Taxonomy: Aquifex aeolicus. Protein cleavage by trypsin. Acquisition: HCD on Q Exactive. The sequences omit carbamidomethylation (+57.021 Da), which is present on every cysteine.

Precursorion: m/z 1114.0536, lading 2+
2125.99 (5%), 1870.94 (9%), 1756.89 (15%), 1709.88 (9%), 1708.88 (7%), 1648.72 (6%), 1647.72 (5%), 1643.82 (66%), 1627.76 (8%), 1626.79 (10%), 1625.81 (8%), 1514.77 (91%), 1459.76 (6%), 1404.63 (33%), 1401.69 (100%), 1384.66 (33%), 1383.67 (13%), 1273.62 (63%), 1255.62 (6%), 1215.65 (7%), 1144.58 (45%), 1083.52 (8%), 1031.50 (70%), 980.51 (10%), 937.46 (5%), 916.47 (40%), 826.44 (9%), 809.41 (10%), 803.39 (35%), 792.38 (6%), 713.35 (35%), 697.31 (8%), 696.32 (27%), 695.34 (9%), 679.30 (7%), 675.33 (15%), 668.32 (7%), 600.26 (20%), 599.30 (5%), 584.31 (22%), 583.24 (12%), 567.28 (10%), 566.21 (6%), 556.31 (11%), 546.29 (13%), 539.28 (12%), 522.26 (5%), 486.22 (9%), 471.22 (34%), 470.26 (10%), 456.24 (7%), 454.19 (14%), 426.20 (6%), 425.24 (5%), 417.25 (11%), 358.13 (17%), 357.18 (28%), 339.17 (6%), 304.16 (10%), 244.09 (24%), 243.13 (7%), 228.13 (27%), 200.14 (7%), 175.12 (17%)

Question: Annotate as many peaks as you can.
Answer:
* 1401.69 = y11
* 1514.77 = y12
* 1031.50 = y8
* 1643.82 = y13
* 1273.62 = y10
* 1144.58 = y9
* 916.47 = y7
* 803.39 = y6
* 713.35 = b6
* 471.22 = b4
* 1384.66 = y11-NH3
* 357.18 = b3
* 228.13 = b2
* 696.32 = b6-NH3
* 244.09 = internal-NE
* 584.31 = b5
* 358.13 = internal-NEN
* 175.12 = y1
* 1756.89 = y14
* 675.33 = y5
* 454.19 = b4-NH3
* 546.29 = y4
* 1383.67 = y11-H2O
* 556.31 = a5
* 417.25 = y3
* 304.16 = y2
* 470.26 = internal-NLEI
* 809.41 = b7-NH3
* 567.28 = b5-NH3
* 1626.79 = y13-NH3
* 695.34 = b6-H2O
* 826.44 = b7
* 486.22 = internal-ENLE
* 1870.94 = y15
* 1083.52 = b9
* 1625.81 = y13-H2O
* 243.13 = internal-LE
* 200.14 = a2
* 339.17 = b3-H2O
* 1255.62 = y10-H2O
* 937.46 = b8-NH3

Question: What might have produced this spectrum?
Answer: INENLEIQEIDIQEEIER (prob. 0.99)